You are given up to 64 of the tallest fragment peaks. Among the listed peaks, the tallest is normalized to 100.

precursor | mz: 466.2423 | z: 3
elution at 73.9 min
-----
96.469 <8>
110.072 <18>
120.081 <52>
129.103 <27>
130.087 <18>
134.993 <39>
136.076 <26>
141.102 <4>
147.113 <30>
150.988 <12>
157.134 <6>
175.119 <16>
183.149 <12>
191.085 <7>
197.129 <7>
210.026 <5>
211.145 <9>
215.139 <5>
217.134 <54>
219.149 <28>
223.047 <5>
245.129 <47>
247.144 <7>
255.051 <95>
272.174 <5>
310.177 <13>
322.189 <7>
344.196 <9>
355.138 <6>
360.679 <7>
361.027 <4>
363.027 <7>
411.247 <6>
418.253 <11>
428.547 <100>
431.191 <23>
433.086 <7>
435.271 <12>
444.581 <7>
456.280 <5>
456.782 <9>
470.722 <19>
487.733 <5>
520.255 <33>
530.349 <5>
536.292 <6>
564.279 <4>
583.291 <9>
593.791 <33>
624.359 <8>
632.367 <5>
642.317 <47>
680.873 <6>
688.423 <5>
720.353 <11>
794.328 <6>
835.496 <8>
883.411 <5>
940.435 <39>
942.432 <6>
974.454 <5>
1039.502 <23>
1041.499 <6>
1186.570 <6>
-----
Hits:
1. IPFVGYHC(cam)LYK [99%]
Mods: carbamidomethylation on C8
Formula: C68H97N15O15S
Taxon: Pristionchus pacificus
Neutral mass: 1395.705 Da
Residues whose order the peaks leave open: none
Assigned peaks:
-----
96.469 <8> ?
110.072 <18> imm. H
120.081 <52> imm. F
129.103 <27> y1-H2O+
130.087 <18> y1-NH3+
134.993 <39> ?
136.076 <26> imm. Y
141.102 <4> ?
147.113 <30> y1+
150.988 <12> ?
157.134 <6> ?
175.119 <16> ?
183.149 <12> a2+
191.085 <7> ?
197.129 <7> ?
210.026 <5> ?
211.145 <9> b2+
215.139 <5> ?
217.134 <54> ?
219.149 <28> ?
223.047 <5> ?
245.129 <47> ?
247.144 <7> ?
255.051 <95> ?
272.174 <5> ?
310.177 <13> y2+
322.189 <7> ?
344.196 <9> PFV internal
355.138 <6> ?
360.679 <7> y5++
361.027 <4> ?
363.027 <7> ?
411.247 <6> ?
418.253 <11> ?
428.547 <100> y10+++
431.191 <23> ?
433.086 <7> ?
435.271 <12> ?
444.581 <7> ?
456.280 <5> ?
456.782 <9> ?
470.722 <19> y7++
487.733 <5> b8++
520.255 <33> y8++
530.349 <5> ?
536.292 <6> ?
564.279 <4> PFVGY internal
583.291 <9> y4+
593.791 <33> y9++
624.359 <8> ?
632.367 <5> ?
642.317 <47> y10++
680.873 <6> ?
688.423 <5> ?
720.353 <11> y5+
794.328 <6> ?
835.496 <8> ?
883.411 <5> y6+
940.435 <39> y7+
942.432 <6> ?
974.454 <5> b8+
1039.502 <23> y8+
1041.499 <6> ?
1186.570 <6> y9+
-----

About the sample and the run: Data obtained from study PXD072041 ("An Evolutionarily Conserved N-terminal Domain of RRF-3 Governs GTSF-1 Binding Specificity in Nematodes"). The study covers Caenorhabditis briggsae and Pristionchus pacificus. Recorded for this sample: material: whole animals (gravid adults); genotype: wild type; treatment: IgG control (rabbit IgG); time: adult; extract: immunoprecipitation. The peptides result from digestion with trypsin. Setup: Q Exactive Plus, HCD.